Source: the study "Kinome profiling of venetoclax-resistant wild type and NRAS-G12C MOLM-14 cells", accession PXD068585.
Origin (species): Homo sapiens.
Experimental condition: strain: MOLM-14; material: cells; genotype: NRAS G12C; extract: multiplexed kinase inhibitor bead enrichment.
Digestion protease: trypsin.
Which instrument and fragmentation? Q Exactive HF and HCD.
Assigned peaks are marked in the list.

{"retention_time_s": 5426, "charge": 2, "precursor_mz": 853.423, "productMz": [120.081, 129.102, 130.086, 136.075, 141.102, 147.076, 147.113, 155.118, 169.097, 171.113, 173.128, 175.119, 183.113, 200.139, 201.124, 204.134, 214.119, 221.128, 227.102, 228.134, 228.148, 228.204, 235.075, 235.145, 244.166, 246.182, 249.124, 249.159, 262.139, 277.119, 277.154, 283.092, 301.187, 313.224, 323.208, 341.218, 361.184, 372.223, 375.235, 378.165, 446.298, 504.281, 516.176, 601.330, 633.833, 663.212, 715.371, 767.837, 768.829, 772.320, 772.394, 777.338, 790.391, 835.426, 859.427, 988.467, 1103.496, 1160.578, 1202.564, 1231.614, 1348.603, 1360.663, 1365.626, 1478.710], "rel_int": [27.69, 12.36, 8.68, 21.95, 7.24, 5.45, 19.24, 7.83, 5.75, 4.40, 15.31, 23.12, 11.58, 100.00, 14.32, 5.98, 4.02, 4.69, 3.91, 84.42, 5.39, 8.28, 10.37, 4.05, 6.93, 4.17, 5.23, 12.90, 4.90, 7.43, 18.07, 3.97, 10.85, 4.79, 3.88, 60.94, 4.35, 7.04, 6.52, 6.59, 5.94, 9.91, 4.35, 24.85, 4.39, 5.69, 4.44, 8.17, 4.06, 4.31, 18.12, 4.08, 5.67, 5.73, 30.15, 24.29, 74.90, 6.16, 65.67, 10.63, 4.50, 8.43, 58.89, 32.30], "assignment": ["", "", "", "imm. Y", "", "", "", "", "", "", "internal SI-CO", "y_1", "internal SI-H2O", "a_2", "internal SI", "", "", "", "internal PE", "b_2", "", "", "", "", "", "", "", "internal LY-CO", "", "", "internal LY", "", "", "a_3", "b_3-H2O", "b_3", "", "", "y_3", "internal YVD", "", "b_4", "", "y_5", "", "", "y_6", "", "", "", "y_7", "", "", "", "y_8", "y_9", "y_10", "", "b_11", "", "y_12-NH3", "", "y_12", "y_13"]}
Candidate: NILYVDESGNPESIR
Conf.: 0.99
PTMs: none
Formula: C73H116N20O27
Matched intensity: 73%
Backbone bonds with an ion: 12 of 14
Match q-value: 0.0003
From protein: Ribosomal protein S6 kinase alpha-3 (RPS6KA3, P51812)
Species: Homo sapiens